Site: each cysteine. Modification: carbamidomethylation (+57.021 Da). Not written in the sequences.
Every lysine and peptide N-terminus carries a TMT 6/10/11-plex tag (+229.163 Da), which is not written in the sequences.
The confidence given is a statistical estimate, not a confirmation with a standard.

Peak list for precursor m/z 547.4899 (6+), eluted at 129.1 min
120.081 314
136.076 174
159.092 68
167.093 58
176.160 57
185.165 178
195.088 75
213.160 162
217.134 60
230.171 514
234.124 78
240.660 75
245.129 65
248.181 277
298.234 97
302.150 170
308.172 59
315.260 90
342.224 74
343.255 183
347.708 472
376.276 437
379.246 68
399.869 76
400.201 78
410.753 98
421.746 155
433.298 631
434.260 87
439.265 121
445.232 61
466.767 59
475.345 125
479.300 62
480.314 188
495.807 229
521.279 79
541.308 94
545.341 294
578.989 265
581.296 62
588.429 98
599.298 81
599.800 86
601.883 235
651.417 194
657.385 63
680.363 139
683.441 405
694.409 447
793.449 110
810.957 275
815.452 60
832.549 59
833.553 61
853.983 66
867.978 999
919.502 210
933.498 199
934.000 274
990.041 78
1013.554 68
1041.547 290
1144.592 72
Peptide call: LHVDPENFRLLGNMIVIVLGHHLGK
Assignment confidence: confident, 99%
Mass error: +3.5 ppm; Intensity explained: 69%; Backbone bonds with an ion: 15 of 24; Precursor neutral mass: 3278.896 Da
Assigned peaks:
120.081 314 imm. F
136.076 174 ?
159.092 68 ?
167.093 58 internal-GH-CO
176.160 57 ?
185.165 178 internal-IV-CO
195.088 75 internal-GH
213.160 162 internal-IV
217.134 60 ?
230.171 514 intact tag
234.124 78 ?
240.660 75 b2^2+
245.129 65 ?
248.181 277 ?
298.234 97 ?
302.150 170 ?
308.172 59 internal-LGH
315.260 90 a1
342.224 74 y4^2+
343.255 183 b1
347.708 472 b4^2+
376.276 437 y1
379.246 68 ?
399.869 76 ?
400.201 78 ?
410.753 98 y5^2+
421.746 155 ?
433.298 631 y2
434.260 87 ?
439.265 121 y6^2+
445.232 61 internal-LGHH
466.767 59 ?
475.345 125 ?
479.300 62 ?
480.314 188 b2
495.807 229 y7^2+
521.279 79 ?
541.308 94 ?
545.341 294 y8^2+
578.989 265 b13^3+
581.296 62 ?
588.429 98 ?
599.298 81 ?
599.800 86 ?
601.883 235 y9^2+
651.417 194 y10^2+
657.385 63 ?
680.363 139 ?
683.441 405 y4
694.409 447 b4
793.449 110 ?
810.957 275 b12^2+
815.452 60 ?
832.549 59 ?
833.553 61 ?
853.983 66 ?
867.978 999 b13^2+
919.502 210 ?
933.498 199 b14^2+
934.000 274 b14^2+ isotope
990.041 78 b15^2+
1013.554 68 ?
1041.547 290 ?
1144.592 72 ?

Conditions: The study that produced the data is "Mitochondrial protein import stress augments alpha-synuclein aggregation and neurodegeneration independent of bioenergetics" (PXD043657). The material is from Mus musculus. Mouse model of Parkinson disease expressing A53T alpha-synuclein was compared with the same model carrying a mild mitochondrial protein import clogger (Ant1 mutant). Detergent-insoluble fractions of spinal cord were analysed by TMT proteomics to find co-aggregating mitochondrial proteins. The sample: material: spinal cord, Triton X-100 insoluble fraction; extract: 0.5% Triton X-100 insoluble fraction. Proteins were digested with trypsin. Instrument | Orbitrap Fusion Lumos.